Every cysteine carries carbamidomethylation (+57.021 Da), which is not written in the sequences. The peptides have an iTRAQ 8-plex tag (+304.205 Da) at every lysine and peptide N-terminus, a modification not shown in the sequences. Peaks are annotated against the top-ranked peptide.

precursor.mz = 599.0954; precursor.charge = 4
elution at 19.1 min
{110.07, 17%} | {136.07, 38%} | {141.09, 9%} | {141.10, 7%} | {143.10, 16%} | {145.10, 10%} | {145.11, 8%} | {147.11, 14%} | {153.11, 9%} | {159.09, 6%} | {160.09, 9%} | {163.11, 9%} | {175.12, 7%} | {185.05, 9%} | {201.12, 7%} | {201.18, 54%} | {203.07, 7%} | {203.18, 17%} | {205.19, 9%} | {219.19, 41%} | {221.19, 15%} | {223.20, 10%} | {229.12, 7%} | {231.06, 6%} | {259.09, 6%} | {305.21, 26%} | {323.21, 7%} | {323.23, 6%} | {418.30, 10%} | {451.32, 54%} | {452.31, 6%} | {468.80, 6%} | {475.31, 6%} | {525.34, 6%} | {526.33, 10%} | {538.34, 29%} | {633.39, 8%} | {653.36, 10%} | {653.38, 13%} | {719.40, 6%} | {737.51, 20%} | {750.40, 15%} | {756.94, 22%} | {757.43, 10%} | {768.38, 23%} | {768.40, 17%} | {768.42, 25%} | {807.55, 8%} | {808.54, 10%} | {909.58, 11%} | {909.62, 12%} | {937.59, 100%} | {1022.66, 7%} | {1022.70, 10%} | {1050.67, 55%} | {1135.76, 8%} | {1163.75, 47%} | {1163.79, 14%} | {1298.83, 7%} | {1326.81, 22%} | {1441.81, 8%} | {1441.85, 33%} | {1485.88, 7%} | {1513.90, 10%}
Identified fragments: 451.32 (y1); 538.34 (y2); 653.38 (y3); 768.40 (y4); 737.51 (b1); 808.54 (b2); 937.59 (b3); 1050.67 (b4); 1163.75 (b5); 1326.81 (b6); 1441.85 (b7); 756.94 (b8^2+); 750.40 (y4-H2O); 909.58 (a3); 1135.76 (a5); 1298.83 (a6); 136.07 (Y immonium)
Call: KAEILYN[Deamidated]AIDDSK
ID confidence: very high, 98%
Next best: -
Share of listed intensity explained: 48%
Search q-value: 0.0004
Source protein: Phosphoserine aminotransferase (Ahy_Scaffold1g107191, A0A444WUY4)
Residues: 332-344
Taxon: Arachis hypogaea
Residues the ladder does not order: none

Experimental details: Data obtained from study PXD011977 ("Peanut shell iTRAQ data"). Species: Arachis hypogaea. Sample conditions: run type: fraction series; material: shell; extract: high-pH reversed-phase peptide fraction; itraq channels: mixed treatment conditions. The proteins had been digested by trypsin. Spectrometer: TripleTOF 5600.